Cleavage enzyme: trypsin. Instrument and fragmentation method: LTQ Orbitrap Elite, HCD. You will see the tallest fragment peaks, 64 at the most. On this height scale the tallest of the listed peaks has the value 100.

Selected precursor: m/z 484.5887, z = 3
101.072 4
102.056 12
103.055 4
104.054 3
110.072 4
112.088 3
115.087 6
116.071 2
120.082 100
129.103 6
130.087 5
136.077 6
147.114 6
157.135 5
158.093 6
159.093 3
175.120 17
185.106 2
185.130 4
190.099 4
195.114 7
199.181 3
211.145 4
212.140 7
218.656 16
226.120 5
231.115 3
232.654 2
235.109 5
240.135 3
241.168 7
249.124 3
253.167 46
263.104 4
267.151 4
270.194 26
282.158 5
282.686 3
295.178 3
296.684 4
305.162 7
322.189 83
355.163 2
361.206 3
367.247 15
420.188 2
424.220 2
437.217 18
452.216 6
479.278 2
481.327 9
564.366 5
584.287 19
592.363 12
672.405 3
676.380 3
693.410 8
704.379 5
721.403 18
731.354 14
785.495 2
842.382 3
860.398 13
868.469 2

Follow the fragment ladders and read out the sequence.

The neutral mass calculated from the precursor m/z 484.5887 and charge 3+ is 1450.744 Da.

Series: y; read from: C-terminus; start: water plus a proton (19.018):
y1 175.120: +156.102 = R
y2 322.189: +147.069 = F
y3 437.217: +115.028 = D
y4 584.287: +147.070 = F
y5 731.354: +147.067 = F
y6 860.398: +129.044 = E
Last y -> MH+ (whole peptide): 591.35 = a gap of unknown composition

Take a proton (1.007) as the start and read the b series from the N-terminus:
b2 270.194: +269.187 = possibly L/I + R
b3 367.247: +97.053 = P
b5 592.363: +225.116 = possibly P + Q
b6 721.403: +129.040 = E
b7 868.469: +147.066 = F

From these steps alone: [269.187]P[225.116]EFFDFR.

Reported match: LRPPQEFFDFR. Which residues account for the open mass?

- LR: calculated 269.185, observed 269.187
- PQ: calculated 225.111, observed 225.116
Calculated mass 1450.736 Da; observed 1450.744 Da.

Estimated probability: 0.99
Peaks accounted for: 101.072 = imm(Q), 102.056 = imm(E), 112.088 = imm(R-NH3), 120.082 = imm(F), 158.093 = y1-NH3, 175.120 = y1, 195.114 = internal-PP, 226.120 = internal-PQ, 232.654 = b4^2, 235.109 = internal-FD-CO, 253.167 = b2-NH3, 263.104 = internal-FD, 270.194 = b2, 296.684 = b5^2, 305.162 = y2-NH3, 322.189 = y2, 355.163 = internal-PQE, 361.206 = b6^2, 367.247 = b3, 420.188 = y3-NH3, 437.217 = y3, 452.216 = internal-PPQE, 479.278 = internal-RPPQ, 564.366 = a5, 584.287 = y4, 592.363 = b5, 693.410 = a6, 704.379 = b6-NH3, 721.403 = b6, 731.354 = y5, 842.382 = y6-H2O, 860.398 = y6, 868.469 = b7